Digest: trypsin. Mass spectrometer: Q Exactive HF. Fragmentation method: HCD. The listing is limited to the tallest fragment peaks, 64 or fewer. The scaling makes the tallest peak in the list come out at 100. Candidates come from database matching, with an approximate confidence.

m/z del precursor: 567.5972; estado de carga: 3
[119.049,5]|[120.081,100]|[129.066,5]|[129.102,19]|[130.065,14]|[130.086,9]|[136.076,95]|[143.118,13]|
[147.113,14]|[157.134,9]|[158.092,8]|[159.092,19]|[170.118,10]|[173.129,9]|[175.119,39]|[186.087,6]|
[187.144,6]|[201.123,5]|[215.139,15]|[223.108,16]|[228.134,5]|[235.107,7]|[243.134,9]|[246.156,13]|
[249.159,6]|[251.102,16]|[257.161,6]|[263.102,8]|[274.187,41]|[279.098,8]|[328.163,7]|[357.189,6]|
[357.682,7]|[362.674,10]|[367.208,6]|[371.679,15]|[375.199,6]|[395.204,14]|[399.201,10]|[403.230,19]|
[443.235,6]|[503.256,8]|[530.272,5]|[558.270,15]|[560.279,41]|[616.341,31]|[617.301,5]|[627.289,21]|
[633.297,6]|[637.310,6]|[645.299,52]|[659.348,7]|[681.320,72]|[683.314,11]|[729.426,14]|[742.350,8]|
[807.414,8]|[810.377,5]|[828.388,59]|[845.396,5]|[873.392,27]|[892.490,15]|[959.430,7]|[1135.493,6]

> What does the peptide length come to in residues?
It has 14 residues.

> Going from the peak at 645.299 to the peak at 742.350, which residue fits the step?
The spacing comes out at 97.051. That corresponds to proline (P), residue mass 97.053.

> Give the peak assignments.
175.12 y1 +R
274.19 y2 +V
403.23 y3 +E
959.43 y7
395.20 b4
558.27 b5 +Y
645.30 b6 +S
742.35 b7 +P
371.68 b7^2+
158.09 y1-NH3
257.16 y2-NH3
627.29 b6-H2O
362.67 b7-H2O^2+
367.21 a4
530.27 a5
617.30 a6
223.11 int. YS-CO
235.11 int. FD-CO
251.10 int. YS
263.10 int. FD
120.08 immonium F
136.08 immonium Y

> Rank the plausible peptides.
SGLHYSPM[+15.9949]FDFEVR
Reliability: near certain
Could also be: -

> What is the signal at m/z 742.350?
The ion at m/z 742.350 is b7, corresponding to the first 7 residues (SGLHYSP), charge 1+.

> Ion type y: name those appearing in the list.
y1, y2, y3 and y7.

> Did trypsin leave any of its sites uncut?
Missed sites: 0.